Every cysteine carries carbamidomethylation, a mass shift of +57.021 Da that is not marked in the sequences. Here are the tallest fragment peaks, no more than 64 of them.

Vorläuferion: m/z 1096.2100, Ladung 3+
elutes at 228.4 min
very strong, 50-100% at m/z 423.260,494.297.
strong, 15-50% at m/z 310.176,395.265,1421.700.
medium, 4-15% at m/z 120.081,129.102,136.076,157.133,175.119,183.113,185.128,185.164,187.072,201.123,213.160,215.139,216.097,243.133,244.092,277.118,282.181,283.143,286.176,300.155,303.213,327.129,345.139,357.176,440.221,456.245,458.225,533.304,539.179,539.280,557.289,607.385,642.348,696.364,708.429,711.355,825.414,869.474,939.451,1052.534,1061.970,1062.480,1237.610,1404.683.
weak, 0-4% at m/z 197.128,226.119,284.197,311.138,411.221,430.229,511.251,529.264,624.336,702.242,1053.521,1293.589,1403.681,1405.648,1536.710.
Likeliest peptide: QVVIALTGGELVYFEMDPSGQLNEYTERK [90%]
Error: -4.4 ppm; Share of listed intensity explained: 75%; Cleavages seen: 10 of 28; Neutral mass: 3285.608 Da
Peak assignments: y2 (303.213), y4 (533.304), y5 (696.364), y6 (825.414), y7 (939.451), y8 (1052.534), y10 (1237.610), y12 (1421.700), y12++ (711.355), y13 (1536.710), y28+++ (1053.521), y1-H2O (129.102), y12-H2O (1403.681), y12-NH3 (1404.683), b3-NH3 (310.176), b4-NH3 (423.260), b5-NH3 (494.297), b6-NH3 (607.385), b7-NH3 (708.429), int IA-CO (157.133), int IA (185.128), int VI-CO (185.164), int GE (187.072), int LT-H2O (197.128), int VI (213.160), int LT (215.139), int TGG (216.097), int EL (243.133), int NE (244.092), int FE (277.118), int YF-CO (283.143), int VIA (284.197), int ALT (286.176), int GEL (300.155), int YF (311.138), int TGGE (345.139), int LNE (357.176), imm. F (120.081), imm. Y (136.076)

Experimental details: This sample is of Homo sapiens origin. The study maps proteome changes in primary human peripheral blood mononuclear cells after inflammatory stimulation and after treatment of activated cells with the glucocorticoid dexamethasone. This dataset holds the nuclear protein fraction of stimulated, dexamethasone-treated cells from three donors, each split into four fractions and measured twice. The digestion used trypsin. The technique used to fragment the peptides was HCD.